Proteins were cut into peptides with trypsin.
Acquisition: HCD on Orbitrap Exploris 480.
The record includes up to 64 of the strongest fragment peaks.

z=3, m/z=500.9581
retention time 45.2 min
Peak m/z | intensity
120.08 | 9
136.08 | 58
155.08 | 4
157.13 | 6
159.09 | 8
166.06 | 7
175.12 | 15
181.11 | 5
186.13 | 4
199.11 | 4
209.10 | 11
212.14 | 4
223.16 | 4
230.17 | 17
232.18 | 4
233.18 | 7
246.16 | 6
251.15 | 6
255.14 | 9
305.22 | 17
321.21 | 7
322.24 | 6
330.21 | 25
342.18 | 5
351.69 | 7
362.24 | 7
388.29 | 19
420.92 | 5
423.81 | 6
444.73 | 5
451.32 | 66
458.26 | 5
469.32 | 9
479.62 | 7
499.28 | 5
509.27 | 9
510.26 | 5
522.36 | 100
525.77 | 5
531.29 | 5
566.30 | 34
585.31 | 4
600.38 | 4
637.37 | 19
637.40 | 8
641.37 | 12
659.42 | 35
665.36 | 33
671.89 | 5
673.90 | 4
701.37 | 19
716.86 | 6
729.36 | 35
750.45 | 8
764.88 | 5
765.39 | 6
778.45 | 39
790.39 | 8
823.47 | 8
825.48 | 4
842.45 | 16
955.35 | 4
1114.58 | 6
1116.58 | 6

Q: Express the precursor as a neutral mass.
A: Take the m/z, subtract 1.00728, multiply what remains by 3, and you get 1499.852 Da.

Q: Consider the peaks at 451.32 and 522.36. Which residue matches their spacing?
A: The gap comes to 71.04. The residue that fits is alanine (A), residue mass 71.04.

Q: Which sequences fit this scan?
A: [+304.2071]-GM[+15.9949]GYLHAK[+304.2071] 0.99

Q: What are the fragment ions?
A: 522.36 y2, 451.32 y1, 136.08 immonium Y, 778.45 b5-CH4SO, 729.36 b4, 659.42 y3, 566.30 b3, 665.36 b4-CH4SO, 330.21 y3²⁺, 701.37 a4, 305.22 cleaved tag, 842.45 b5, 209.10 int. HA, 509.27 b2, 362.24 b1, 479.62 precursor-CH4SO³⁺, 251.15 int. LH, 525.77 b7²⁺, 181.11 int. HA-CO, 223.16 int. LH-CO

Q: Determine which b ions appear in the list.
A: b1, b2, b3, b4, b5 and b7.

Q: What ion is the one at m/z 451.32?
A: For m/z 451.32, the assignment is y1: the last residue (K), charge 1+.

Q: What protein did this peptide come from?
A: Kinase suppressor of Ras 1 (Ksr1, Q61097), residues 670 to 677; number of other genes with the same peptide: 1.